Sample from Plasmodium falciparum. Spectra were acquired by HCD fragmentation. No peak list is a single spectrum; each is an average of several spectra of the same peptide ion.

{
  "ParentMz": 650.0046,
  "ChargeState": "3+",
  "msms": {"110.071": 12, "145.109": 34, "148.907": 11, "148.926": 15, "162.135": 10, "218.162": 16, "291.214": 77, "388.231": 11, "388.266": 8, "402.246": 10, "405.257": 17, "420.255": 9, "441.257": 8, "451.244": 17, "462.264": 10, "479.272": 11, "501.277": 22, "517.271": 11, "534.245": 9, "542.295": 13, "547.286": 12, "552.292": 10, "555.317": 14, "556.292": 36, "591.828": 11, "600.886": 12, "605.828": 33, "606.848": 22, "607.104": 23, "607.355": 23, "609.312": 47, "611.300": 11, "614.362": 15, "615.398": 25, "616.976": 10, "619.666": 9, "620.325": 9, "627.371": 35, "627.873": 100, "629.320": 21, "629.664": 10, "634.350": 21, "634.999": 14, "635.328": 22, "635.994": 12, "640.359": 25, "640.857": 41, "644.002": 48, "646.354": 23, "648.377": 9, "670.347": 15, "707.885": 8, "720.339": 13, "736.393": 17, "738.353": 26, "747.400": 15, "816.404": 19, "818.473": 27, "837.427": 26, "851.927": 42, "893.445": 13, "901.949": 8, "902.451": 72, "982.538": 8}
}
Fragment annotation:
m/z 291.214: y1
m/z 451.244: y2
m/z 552.292: y3
m/z 609.312: y4
m/z 837.427: y6
m/z 555.317: y7++
m/z 634.350: y9++
m/z 707.885: y10++
m/z 736.393: y11++
m/z 816.404: y12++
m/z 851.927: y13++
m/z 534.245: b4
m/z 556.292: b8++
m/z 605.828: b9++
m/z 670.347: b10++
m/z 547.286: b8-H2O++
m/z 218.162: a1
m/z 644.002: prec-H2O+++
m/z 145.109: tag ion
Likeliest peptide: [iTRAQ4plex]-TAC[Carbamidomethyl]GFGTK[iTRAQ4plex]VEGTC[Carbamidomethyl]K[iTRAQ4plex] (99%)
Mods: an iTRAQ 4-plex tag on the N-terminus, carbamidomethylation on C3, an iTRAQ 4-plex tag on K8, carbamidomethylation on C13 and an iTRAQ 4-plex tag on K14